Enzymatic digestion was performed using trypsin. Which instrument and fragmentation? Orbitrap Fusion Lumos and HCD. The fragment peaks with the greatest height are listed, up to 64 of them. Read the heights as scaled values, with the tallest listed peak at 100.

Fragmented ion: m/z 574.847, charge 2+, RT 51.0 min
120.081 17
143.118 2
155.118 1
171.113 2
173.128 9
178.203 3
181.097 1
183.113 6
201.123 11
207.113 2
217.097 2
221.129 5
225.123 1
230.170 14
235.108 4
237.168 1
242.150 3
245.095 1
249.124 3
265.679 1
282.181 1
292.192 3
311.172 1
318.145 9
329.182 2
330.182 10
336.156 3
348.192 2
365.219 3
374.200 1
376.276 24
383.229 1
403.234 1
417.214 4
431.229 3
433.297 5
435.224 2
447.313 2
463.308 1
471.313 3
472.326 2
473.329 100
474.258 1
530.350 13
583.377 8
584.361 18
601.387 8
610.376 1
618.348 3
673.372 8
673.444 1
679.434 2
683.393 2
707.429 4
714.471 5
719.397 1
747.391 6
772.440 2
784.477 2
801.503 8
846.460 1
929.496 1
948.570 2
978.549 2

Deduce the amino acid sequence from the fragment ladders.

With m/z 574.847 and charge 2+, the precursor has a neutral mass of 1147.679 Da.

y series from the C-terminal end, starting value H2O + H+ (19.018):
y1 376.276: +357.258 = K(+229.16)
y2 473.329: +97.053 = P
y3 601.387: +128.058 = Q
y4 714.471: +113.084 = L/I
y5 801.503: +87.032 = S
y6 948.570: +147.067 = F
Beyond the last y ion, up to the whole peptide (MH+): 200.12 = possibly L/I + S, or T + V

From the N-terminus, the b series, with one proton (1.007) as its origin:
b2 201.123: +200.116 = possibly L/I + S, or T + V
b3 348.192: +147.069 = F
b4 435.224: +87.032 = S

These steps get as far as {200.116}FSLQPK(+229.16), leaving the gaps open. Any L could be I.

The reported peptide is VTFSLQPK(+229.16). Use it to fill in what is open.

- VT: calculated 200.116, observed 200.116
The peptide's calculated mass is 1147.680 Da.

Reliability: 99%
Assignments: 120.081 -> F immonium, 173.128 -> a2+, 183.113 -> b2-H2O+, 201.123 -> b2+, 207.113 -> internal FS-CO, 217.097 -> internal FS-H2O, 221.129 -> internal TF-CO, 230.170 -> tag ion, 235.108 -> internal FS, 242.150 -> internal LQ, 249.124 -> internal TF, 311.172 -> internal SLQ-H2O, 318.145 -> internal TFS-H2O, 329.182 -> internal SLQ, 330.182 -> b3-H2O+, 336.156 -> internal TFS, 348.192 -> b3+, 376.276 -> y1+, 417.214 -> b4-H2O+, 435.224 -> b4+, 473.329 -> y2+, 583.377 -> y3-H2O+, 584.361 -> y3-NH3+, 601.387 -> y3+, 714.471 -> y4+, 784.477 -> y5-NH3+, 801.503 -> y5+, 948.570 -> y6+